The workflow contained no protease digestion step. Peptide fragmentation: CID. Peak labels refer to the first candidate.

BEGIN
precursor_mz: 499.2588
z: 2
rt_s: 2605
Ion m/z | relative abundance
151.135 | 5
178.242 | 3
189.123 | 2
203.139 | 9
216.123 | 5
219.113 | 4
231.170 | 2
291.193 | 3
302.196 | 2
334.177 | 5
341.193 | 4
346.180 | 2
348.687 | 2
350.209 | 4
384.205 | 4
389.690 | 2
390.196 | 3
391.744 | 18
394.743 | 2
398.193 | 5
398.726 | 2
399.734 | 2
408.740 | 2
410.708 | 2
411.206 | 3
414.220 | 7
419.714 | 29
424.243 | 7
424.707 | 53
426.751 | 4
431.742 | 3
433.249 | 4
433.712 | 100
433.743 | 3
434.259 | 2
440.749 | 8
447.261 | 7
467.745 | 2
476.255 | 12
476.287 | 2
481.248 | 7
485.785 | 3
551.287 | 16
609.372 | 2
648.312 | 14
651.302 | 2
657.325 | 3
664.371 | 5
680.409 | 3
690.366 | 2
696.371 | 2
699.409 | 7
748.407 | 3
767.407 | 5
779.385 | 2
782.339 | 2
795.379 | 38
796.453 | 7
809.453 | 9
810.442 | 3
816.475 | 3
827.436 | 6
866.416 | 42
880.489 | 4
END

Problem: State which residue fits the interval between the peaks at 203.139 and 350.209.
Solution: It works out to 147.070, which fits phenylalanine (F) (residue mass 147.068).

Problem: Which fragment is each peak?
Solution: y2 = 203.139, FA internal = 219.113, b3 = 341.193, y3 = 350.209, b7 2+ = 398.193, b8-H2O 2+ = 424.707, b8 2+ = 433.712, b6 = 648.312, y6 = 657.325, b7 = 795.379, b8 = 866.416

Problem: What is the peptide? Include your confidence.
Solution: SPRSGYFAL (high)

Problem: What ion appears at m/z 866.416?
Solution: For m/z 866.416, the assignment is b8: the first 8 residues (SPRSGYFA), charge 1+.